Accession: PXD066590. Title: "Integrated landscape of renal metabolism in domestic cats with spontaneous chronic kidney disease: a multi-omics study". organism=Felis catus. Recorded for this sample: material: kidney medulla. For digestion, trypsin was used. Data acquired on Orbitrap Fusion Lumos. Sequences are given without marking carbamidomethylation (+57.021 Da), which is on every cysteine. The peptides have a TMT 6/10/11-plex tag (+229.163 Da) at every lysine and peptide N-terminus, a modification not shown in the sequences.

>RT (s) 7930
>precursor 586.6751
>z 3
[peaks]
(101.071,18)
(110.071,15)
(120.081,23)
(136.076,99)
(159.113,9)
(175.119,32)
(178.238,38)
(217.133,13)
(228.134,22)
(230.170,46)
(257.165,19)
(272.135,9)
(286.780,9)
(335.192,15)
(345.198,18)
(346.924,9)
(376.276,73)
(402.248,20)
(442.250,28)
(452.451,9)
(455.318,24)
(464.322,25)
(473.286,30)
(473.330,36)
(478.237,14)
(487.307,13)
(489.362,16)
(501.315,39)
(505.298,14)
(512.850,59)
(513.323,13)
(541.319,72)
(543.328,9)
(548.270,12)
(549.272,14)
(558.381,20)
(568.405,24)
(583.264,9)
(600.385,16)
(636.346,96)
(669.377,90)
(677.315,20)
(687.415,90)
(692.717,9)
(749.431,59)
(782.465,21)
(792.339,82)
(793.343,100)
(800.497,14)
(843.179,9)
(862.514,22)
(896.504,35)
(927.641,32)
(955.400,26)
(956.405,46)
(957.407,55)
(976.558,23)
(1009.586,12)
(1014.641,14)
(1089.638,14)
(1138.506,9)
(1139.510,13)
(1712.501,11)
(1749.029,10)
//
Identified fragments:
- 136.076: immonium Y
- 636.346: y5
- 669.377: b4
- 541.319: b3
- 749.431: y6
- 230.170: whole tag
- 896.504: b6
- 175.119: y1
- 473.286: y4
- 442.250: b2
- 976.558: y8
- 862.514: y7
- 782.465: b5
- 101.071: immonium Q
- 345.198: b1
- 1089.638: y9
- 513.323: a3
- 1009.586: b7
Interpretation: DPVQLNLLYVQAR, 99%
Calculated mass: 1757.0039 Da
Precursor error: -0.2 ppm
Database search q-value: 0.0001
Residues the ladder does not order: V10-A12